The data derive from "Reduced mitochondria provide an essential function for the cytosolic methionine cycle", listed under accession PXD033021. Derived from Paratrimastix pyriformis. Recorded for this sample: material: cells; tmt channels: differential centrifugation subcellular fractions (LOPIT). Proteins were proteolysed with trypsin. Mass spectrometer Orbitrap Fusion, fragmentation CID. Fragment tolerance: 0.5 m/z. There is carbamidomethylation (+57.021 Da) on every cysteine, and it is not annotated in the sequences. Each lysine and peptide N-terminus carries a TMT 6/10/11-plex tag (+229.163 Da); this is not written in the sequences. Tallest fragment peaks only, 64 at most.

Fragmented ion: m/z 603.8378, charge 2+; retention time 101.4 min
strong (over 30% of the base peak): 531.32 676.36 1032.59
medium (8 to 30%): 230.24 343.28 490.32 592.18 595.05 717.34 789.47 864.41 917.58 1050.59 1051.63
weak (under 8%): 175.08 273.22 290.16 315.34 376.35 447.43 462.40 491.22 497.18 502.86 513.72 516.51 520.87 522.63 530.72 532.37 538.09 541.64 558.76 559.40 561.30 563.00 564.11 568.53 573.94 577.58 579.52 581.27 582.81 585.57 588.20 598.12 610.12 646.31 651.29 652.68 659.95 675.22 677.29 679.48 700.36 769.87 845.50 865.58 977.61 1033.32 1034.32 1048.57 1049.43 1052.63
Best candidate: LFADLQDR (confidence 0.99)
Modifications: only the fixed ones
Molecular formula: C51[13C]4H88N13[15N]O16
Theoretical neutral mass: 1205.6607 Da
Precursor error: +0.3 ppm
Intensity explained: 71%
Bond coverage: 7 of 7
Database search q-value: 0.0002
Protein's organism: Paratrimastix pyriformis
Observed mass: 1205.661 Da
Peak identities: 175.08: y1, 290.16: y2, 531.32: y4, 646.31: y5, 717.34: y6, 864.41: y7, 343.28: b1, 490.32: b2, 561.30: b3, 676.36: b4, 789.47: b5, 917.58: b6, 1032.59: b7, 700.36: y6-NH3, 315.34: a1, 595.05: parent-H2O++, 491.22: b2 iso1, 532.37: y4 iso1, 677.29: b4 iso1, 865.58: y7 iso1